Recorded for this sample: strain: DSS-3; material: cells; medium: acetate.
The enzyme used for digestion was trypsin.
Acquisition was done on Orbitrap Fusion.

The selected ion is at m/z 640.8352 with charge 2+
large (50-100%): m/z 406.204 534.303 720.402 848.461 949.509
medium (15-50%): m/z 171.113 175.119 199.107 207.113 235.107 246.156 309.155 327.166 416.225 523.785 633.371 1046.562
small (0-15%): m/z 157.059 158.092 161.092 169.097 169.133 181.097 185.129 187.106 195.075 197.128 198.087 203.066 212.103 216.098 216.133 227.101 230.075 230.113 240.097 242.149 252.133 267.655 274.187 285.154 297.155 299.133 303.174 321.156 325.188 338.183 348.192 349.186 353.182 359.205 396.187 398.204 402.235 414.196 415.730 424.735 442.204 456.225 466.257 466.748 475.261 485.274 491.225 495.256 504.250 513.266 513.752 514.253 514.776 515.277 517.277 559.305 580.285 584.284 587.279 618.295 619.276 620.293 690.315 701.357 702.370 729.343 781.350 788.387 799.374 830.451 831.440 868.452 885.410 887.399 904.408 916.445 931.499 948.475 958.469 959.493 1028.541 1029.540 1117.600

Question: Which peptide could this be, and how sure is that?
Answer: YAPTQSVPVYR (very strong)

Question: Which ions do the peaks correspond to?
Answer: {"y(1)-NH3": 158.092, "int(AP)": 169.097, "int(VP-CO)": 169.133, "int(PT-CO)": 171.113, "y(1)": 175.119, "int(PT-H2O)": 181.097, "int(SV)": 187.106, "int(VP)": 197.128, "int(QS-H2O)": 198.087, "int(PT)": 199.107, "a(2)": 207.113, "int(TQ-H2O)": 212.103, "int(QS)": 216.098, "int(TQ)": 230.113, "b(2)": 235.107, "int(PTQ-H2O)": 309.155, "y(2)-NH3": 321.156, "int(PTQ)": 327.166, "y(2)": 338.183, "int(APTQ)": 398.204, "int(PTQS)": 414.196, "y(7)-H2O++": 415.730, "y(7)-NH3++": 416.225, "y(7)++": 424.735, "y(8)-H2O++": 466.257, "y(8)-NH3++": 466.748, "y(8)++": 475.261, "int(PTQSV)": 513.266, "y(9)-H2O++": 514.776, "y(9)-NH3++": 515.277, "y(4)-NH3": 517.277, "y(9)++": 523.785, "y(4)": 534.303, "y(10)++": 559.305, "y(5)": 633.371, "y(6)": 720.402, "y(7)-H2O": 830.451, "y(7)-NH3": 831.440, "y(7)": 848.461, "y(8)-H2O": 931.499, "y(8)": 949.509, "y(9)-NH3": 1029.540, "y(9)": 1046.562, "y(10)": 1117.600}

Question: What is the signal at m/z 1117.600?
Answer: The ion at m/z 1117.600 is y(10), corresponding to the last 10 residues (APTQSVPVYR), charge 1+.

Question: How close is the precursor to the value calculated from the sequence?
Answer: The m/z calculates to 640.8353, so the error is -0.2 ppm.

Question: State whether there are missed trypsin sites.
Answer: It has none.